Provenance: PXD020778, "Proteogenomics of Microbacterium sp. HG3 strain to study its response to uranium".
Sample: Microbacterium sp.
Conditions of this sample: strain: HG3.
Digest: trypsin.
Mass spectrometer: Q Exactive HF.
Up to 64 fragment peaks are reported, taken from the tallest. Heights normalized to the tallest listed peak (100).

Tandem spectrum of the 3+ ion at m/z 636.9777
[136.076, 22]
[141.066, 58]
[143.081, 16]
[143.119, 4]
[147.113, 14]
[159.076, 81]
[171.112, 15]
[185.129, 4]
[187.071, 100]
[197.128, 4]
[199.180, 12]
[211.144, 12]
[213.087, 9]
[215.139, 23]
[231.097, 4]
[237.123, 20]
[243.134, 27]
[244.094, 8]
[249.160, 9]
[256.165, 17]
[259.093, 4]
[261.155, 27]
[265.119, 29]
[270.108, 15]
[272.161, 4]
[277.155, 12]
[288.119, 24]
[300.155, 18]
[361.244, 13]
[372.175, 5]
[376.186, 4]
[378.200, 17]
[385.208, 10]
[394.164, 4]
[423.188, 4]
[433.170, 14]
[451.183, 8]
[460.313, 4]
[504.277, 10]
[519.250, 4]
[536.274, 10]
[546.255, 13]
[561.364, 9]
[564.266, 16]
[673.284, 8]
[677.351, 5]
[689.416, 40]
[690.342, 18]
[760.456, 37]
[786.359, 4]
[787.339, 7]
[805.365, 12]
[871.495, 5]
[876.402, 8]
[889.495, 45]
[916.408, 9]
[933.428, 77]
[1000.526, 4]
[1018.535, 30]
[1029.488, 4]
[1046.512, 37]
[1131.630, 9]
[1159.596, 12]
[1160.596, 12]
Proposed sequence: GEIGETYLIGADGEKDNK
Est. probability: 0.99
Modifications: none | Monoisotopic mass: 1907.9113 Da | Mass error: +0.0 ppm | Share of listed intensity explained: 62% | Order not fixed by the main ion series: G1-E2, G4-Y7, G13-E14
Explained peaks:
136.076  Imm-Y
143.119  internal IG-CO
147.113  y1
159.076  a2
171.112  internal IG
187.071  b2
213.087  internal ET-H2O
215.139  internal EI-CO
231.097  internal ET
237.123  internal TY-CO
243.134  internal EI
244.094  internal GAD
249.160  internal YL-CO
261.155  y2
265.119  internal TY
270.108  internal GET-H2O
272.161  a3
277.155  internal YL
288.119  internal GET
300.155  b3
376.186  y3
378.200  internal TYL
394.164  internal ETY
451.183  internal GETY
504.277  y4
690.342  y6
805.365  y7
876.402  y8
916.408  y9-NH3
933.428  y9
1029.488  y10-NH3
1046.512  y10
1159.596  y11
1160.596  y11 iso1
Probable second peptide in the scan: AALEEAGATVTLK [z=2] - b2 143.081, b3 256.165, y3 361.244, b4 385.208, y4 460.313, y5 561.364, y7 689.416, y8 760.456, y9 889.495, y10 1018.535, y11 1131.630